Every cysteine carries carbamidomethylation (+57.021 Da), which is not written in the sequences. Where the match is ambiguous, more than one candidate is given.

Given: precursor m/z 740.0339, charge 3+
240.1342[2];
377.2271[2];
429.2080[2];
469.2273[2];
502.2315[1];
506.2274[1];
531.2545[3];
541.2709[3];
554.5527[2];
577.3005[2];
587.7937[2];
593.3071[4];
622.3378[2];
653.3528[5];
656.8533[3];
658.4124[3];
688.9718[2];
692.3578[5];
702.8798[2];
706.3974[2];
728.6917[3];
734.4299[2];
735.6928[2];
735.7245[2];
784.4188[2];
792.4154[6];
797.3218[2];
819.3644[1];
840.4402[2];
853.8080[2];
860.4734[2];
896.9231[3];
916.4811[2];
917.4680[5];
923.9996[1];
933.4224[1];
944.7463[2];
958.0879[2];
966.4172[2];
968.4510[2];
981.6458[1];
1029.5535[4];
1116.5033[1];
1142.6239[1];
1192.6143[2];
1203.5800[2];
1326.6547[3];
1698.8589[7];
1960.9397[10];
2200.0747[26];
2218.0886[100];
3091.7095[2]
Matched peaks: 240.1342 b2-H2O, 502.2315 b4-H2O, 692.3578 y11^2, 706.3974 y5, 792.4154 y13^2, 1698.8589 y14, 1960.9397 y16, 2218.0886 prec
ID: EKDFDSLAQPSFFDRFIR
Reliability: very likely
Modified residues: none | Monoisotopic mass: 2217.0855 Da | Precursor mass error: -2.5 ppm | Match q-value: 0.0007 | Measured neutral mass: 2217.080 Da

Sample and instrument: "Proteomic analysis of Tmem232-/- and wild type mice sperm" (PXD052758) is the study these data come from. The analysed material came from Mus musculus. The peptides come from proteins digested with trypsin. The instrument used was timsTOF Pro. Processing: isotope clusters collapsed and converted to charge 1; other peaks left as measured.